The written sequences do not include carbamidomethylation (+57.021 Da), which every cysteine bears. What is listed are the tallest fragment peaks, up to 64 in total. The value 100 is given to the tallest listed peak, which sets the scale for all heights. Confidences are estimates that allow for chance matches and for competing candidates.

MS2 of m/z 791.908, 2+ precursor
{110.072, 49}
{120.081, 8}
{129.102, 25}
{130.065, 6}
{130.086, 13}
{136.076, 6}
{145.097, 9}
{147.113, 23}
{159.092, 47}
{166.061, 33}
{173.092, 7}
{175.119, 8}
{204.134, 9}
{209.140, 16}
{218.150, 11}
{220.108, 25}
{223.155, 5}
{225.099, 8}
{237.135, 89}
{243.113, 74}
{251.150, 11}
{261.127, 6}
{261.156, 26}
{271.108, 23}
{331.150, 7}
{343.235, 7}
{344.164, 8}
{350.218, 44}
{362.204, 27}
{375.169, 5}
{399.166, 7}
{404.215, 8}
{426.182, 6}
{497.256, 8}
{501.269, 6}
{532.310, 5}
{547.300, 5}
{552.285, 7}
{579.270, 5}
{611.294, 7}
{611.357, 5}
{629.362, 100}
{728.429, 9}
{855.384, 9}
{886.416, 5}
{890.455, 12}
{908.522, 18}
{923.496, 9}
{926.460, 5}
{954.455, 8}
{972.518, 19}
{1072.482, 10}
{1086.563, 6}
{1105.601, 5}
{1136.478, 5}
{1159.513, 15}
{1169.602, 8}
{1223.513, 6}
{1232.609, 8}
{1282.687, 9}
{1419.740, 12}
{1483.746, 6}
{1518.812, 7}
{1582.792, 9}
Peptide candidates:
1) VHLM(+15.99)NPM(+15.99)VPGLTGGK (0.99)
Modified residues: oxidation on M4 and oxidation on M7 | Formula: C68H115N19O20S2 | Share of listed intensity explained: 60% | Bonds covered: 12 of 14 | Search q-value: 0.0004
Explained peaks:
{110.072, 49} H immonium
{120.081, 8} unassigned
{129.102, 25} y1-H2O
{130.065, 6} unassigned
{130.086, 13} y1-NH3
{136.076, 6} unassigned
{145.097, 9} unassigned
{147.113, 23} y1
{159.092, 47} unassigned
{166.061, 33} unassigned
{173.092, 7} unassigned
{175.119, 8} unassigned
{204.134, 9} y2
{209.140, 16} a2
{218.150, 11} unassigned
{220.108, 25} unassigned
{223.155, 5} int. HL-CO
{225.099, 8} unassigned
{237.135, 89} b2
{243.113, 74} unassigned
{251.150, 11} int. HL
{261.127, 6} int. LM(+15.99)
{261.156, 26} y3
{271.108, 23} unassigned
{331.150, 7} unassigned
{343.235, 7} unassigned
{344.164, 8} int. PM(+15.99)V
{350.218, 44} b3
{362.204, 27} y4
{375.169, 5} int. LM(+15.99)N
{399.166, 7} unassigned
{404.215, 8} unassigned
{426.182, 6} unassigned
{497.256, 8} b4
{501.269, 6} unassigned
{532.310, 5} y6
{547.300, 5} b5-CH4SO
{552.285, 7} unassigned
{579.270, 5} unassigned
{611.294, 7} b5
{611.357, 5} y7-H2O
{629.362, 100} y7
{728.429, 9} y8
{855.384, 9} b7
{886.416, 5} unassigned
{890.455, 12} b8-CH4SO
{908.522, 18} y10-CH4SO
{923.496, 9} unassigned
{926.460, 5} a8
{954.455, 8} b8
{972.518, 19} y10
{1072.482, 10} unassigned
{1086.563, 6} y11
{1105.601, 5} unassigned
{1136.478, 5} unassigned
{1159.513, 15} unassigned
{1169.602, 8} y12-CH4SO
{1223.513, 6} unassigned
{1232.609, 8} unassigned
{1282.687, 9} y13-CH4SO
{1419.740, 12} y14-CH4SO
{1483.746, 6} y14
{1518.812, 7} unassigned
{1582.792, 9} unassigned

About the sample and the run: Species in the dataset: Spodoptera frugiperda and Trichoplusia ni. The sample: strain: Sf21; material: cells; extract: tryptic peptides, high pH reversed-phase prefractionated; method: MaxQuant Andromeda peak list, HCD FTMS. Enzyme: trypsin. These are deconvoluted peaks, so an ion of higher charge, the precursor included, can appear at its 1+ m/z.